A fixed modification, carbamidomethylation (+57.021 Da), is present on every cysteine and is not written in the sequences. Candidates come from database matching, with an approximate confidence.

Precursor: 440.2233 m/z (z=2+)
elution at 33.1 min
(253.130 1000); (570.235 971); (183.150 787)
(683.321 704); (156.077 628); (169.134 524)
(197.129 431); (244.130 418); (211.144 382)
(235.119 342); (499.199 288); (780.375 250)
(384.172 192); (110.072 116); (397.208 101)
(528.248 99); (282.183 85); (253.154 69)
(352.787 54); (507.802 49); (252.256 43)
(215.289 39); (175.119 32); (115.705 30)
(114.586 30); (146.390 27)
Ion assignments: 156.077: y1 +H; 253.130: y2 +P; 384.172: y3 +M; 499.199: y4 +D; 570.235: y5 +A; 683.321: y6 +L; 780.375: y7 +P; 197.129: b2 +VP; 235.119: y2-H2O; 169.134: a2; 183.150: internal PL-CO; 211.144: internal PL; 282.183: internal PLA; 397.208: internal PLAD; 528.248: internal PLADM; 110.072: immonium H
Peptide candidates:
1. VPLADMPH - firm
Mods: none | Molecular formula: C39H62N10O11S | Theoretical neutral mass: 878.4320 Da | Source protein: Dual specificity protein phosphatase 14 (DUSP14, O95147) | Residues: 76-83 | Stretches of unproven order: none

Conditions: The analysed material came from Homo sapiens. Fragmentation mode: HCD.